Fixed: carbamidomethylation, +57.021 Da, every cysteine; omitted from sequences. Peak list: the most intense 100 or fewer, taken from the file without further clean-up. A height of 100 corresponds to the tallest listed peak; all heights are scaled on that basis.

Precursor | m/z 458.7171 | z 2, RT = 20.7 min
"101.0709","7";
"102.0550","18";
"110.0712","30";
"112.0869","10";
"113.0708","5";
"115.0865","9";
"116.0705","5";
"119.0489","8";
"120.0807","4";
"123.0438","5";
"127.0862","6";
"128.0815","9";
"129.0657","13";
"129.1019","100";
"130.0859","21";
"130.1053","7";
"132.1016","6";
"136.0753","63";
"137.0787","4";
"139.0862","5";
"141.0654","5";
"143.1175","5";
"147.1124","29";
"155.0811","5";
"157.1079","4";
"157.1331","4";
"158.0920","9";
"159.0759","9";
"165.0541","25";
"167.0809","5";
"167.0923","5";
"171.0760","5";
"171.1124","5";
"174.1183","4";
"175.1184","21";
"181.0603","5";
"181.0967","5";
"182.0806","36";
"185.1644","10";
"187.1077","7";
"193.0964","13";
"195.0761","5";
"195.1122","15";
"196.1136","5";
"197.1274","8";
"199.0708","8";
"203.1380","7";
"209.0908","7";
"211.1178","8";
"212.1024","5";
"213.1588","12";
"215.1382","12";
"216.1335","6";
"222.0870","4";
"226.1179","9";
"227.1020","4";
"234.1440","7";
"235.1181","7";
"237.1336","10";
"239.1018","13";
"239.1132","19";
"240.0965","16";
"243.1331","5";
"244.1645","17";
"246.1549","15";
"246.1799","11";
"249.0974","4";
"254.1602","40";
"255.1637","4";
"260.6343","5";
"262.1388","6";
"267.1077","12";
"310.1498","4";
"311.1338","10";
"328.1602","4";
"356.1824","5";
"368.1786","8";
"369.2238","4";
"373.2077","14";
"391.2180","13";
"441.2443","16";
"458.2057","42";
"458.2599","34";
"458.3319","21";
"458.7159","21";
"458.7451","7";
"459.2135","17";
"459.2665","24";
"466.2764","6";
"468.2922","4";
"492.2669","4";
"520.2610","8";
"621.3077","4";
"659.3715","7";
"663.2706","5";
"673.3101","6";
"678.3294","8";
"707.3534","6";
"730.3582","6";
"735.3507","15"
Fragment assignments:
  102.0550 immonium E
  110.0712 immonium H
  112.0869 immonium R-NH3
  136.0753 immonium Y
  137.0787 immonium Y M+1
  182.0806 y1
  237.1336 b2-NH3
  239.1018 y2
  254.1602 b2
  255.1637 b2 M+1
  260.6343 b4^2+
  368.1786 b7^2+
  373.2077 b3-H2O
  391.2180 b3
  458.7159 precursor^2+
  459.2135 precursor^2+ M+1
  492.2669 a4
  520.2610 b4
  621.3077 b5
  663.2706 y6
  678.3294 b6
  707.3534 a7
  735.3507 b7
Best hit: RPHETGGY
Conf.: very likely, 95%
Formula: C39H57N13O13; Calculated monoisotopic mass: 915.4199 Da; Mass error: -0.3 ppm; Backbone bonds with an ion: 6 of 7; Termini: one end was not made by the enzyme; Order not fixed by the main ion series: R1-P2

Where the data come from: Digest: trypsin. Fragmentation: HCD; instrument: Q Exactive.